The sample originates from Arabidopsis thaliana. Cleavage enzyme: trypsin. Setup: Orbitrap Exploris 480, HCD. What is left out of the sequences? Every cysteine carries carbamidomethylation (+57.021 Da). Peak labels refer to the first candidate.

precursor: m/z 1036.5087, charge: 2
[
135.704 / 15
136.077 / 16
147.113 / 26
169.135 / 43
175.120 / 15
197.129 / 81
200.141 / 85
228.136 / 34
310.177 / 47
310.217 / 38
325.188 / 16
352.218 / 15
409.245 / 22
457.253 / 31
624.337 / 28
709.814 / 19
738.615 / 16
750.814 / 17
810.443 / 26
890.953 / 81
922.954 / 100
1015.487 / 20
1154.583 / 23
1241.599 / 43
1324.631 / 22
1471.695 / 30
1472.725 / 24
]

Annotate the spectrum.
y1 +K 147.11
y2 +Y 310.18
y3 +V 409.25
y5 +NT 624.34
y7 +SV 810.44
y10 +TQD 1154.58
y11 +S 1241.60
y16++ 922.95
b2 +NI 228.14
b3 +P 325.19
a2 200.14
int. PV-CO 169.14
int. PV 197.13
int. PVIM(+15.99) 457.25
imm. Y 136.08

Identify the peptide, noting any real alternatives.
NIPVIM(+15.99)M(+15.99)STQDSVNTVYK
Assignment confidence: firm
Runners-up: nothing close

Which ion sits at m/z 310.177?
m/z 310.177 is due to y2, that is, the last 2 residues (YK), charge 1+.

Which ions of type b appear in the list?
b2 and b3.